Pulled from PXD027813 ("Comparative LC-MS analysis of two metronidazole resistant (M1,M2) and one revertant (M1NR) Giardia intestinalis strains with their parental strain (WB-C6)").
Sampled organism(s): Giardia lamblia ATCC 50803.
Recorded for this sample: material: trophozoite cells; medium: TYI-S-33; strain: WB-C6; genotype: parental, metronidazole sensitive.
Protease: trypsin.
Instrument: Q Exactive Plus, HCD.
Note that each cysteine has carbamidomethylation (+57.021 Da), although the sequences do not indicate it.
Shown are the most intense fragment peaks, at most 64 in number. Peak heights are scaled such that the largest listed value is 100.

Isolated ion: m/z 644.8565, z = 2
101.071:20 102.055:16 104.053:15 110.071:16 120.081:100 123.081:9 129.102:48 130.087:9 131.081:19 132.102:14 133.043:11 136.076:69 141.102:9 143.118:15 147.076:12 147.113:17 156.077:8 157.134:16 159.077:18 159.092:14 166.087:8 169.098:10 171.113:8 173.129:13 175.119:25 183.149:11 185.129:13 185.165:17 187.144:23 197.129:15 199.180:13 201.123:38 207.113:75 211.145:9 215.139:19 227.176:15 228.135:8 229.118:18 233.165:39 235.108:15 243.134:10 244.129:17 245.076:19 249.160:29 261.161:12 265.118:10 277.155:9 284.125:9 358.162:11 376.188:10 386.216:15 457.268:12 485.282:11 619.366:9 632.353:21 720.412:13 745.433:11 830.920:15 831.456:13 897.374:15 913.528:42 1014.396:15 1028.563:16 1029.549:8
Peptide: FLDPALFVGPGR [99%]
Modifications: none
Formula: C62H93N15O15
Precursor error: +0.7 ppm
Intensity explained: 27%
Backbone bonds with an ion: 7 of 11
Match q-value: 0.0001
Order not fixed by the main ion series: F1-L2, P4-A5, G9-G11
Matched peaks: 175.119 y1 | 386.216 y4 | 485.282 y5 | 632.353 y6 | 745.433 y7 | 913.528 y9 | 457.268 y9^2+ | 1028.563 y10 | 261.161 b2 | 376.188 b3 | 233.165 a2 | 284.125 int(DPA) | 120.081 imm(F)